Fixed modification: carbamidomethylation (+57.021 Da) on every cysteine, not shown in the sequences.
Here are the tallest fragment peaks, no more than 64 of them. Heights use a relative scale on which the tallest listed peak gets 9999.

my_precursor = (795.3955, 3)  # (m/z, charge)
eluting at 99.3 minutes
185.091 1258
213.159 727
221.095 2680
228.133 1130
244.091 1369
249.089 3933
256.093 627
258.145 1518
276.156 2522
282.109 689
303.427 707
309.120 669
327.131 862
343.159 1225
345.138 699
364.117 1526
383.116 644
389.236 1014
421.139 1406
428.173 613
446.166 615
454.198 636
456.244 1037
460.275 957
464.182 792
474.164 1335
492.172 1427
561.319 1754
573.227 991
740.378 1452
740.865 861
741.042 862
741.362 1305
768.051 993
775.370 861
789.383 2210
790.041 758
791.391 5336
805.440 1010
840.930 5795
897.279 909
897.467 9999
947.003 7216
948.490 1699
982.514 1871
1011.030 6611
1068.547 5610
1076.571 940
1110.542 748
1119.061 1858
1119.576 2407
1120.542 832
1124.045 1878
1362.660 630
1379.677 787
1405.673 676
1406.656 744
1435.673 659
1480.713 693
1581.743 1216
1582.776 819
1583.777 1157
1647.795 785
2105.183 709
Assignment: M(ox)TDGAVLVTTSTDRDMITALEK (very high)
Elemental formula: C98H170N26O38S2; Error: +1.5 ppm; Cleavages seen: 16 of 21; Taxon: Bacillus atrophaeus; Observed mass: 2383.165 Da
What each peak is:
185.091 1258 (b2-CH4SO)
213.159 727 (VL internal)
221.095 2680 (a2)
228.133 1130 (GAV internal)
244.091 1369 (DGA internal)
249.089 3933 (b2)
256.093 627 (?)
258.145 1518 (y2-H2O)
276.156 2522 (y2)
282.109 689 (?)
303.427 707 (?)
309.120 669 (?)
327.131 862 (?)
343.159 1225 (DGAV internal)
345.138 699 (TDGA internal)
364.117 1526 (b3)
383.116 644 (?)
389.236 1014 (y3)
421.139 1406 (b4)
428.173 613 (b5-CH4SO)
446.166 615 (?)
454.198 636 (?)
456.244 1037 (?)
460.275 957 (y4)
464.182 792 (a5)
474.164 1335 (b5-H2O)
492.172 1427 (b5)
561.319 1754 (y5)
573.227 991 (b6-H2O)
740.378 1452 (?)
740.865 861 (y13++)
741.042 862 (?)
741.362 1305 (y13++ 13C)
768.051 993 (?)
775.370 861 (?)
789.383 2210 (precursor-H2O+++)
790.041 758 (?)
791.391 5336 (y14++)
805.440 1010 (y7)
840.930 5795 (y15++)
897.279 909 (?)
897.467 9999 (y16++)
947.003 7216 (y17++)
948.490 1699 (?)
982.514 1871 (y18++)
1011.030 6611 (y19++)
1068.547 5610 (y20++)
1076.571 940 (y9)
1110.542 748 (b21-H2O++)
1119.061 1858 (y21++)
1119.576 2407 (?)
1120.542 832 (?)
1124.045 1878 (?)
1362.660 630 (y12-NH3)
1379.677 787 (y12)
1405.673 676 (?)
1406.656 744 (?)
1435.673 659 (?)
1480.713 693 (y13)
1581.743 1216 (?)
1582.776 819 (?)
1583.777 1157 (?)
1647.795 785 (?)
2105.183 709 (?)

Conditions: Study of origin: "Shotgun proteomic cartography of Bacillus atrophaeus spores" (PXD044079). The sample material stems from Bacillus atrophaeus ATCC 9372. Experimental condition: strain: ATCC 9372; material: spores; extract: SDS-PAGE single band, trypsin digest. Enzymatic digestion was performed using trypsin. Instrument: Q Exactive HF.